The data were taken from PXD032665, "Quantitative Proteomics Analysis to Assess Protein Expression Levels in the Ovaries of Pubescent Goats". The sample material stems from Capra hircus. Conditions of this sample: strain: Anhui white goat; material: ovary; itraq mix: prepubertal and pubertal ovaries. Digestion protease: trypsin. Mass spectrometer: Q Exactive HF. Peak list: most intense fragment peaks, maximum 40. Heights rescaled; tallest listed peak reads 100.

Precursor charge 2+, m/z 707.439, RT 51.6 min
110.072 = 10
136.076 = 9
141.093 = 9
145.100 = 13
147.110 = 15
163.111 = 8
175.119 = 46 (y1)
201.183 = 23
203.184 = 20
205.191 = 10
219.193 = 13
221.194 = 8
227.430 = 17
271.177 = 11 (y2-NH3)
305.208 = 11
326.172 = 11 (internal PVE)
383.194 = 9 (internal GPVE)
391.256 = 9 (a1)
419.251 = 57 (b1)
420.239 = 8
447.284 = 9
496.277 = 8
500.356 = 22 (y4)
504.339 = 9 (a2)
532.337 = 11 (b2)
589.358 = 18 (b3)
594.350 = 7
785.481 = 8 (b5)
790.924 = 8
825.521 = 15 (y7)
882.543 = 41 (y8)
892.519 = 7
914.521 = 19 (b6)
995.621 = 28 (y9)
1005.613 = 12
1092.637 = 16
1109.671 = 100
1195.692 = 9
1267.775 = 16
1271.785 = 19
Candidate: (itraq8)-NLGPVELVLR 0.99
Modifications: an iTRAQ 8-plex tag on the N-terminus
Monoisotopic mass: 1412.8658 Da
Matched intensity: 45%
Measured neutral mass: 1412.863 Da
Order taken from the database: P4-V5, L7-L9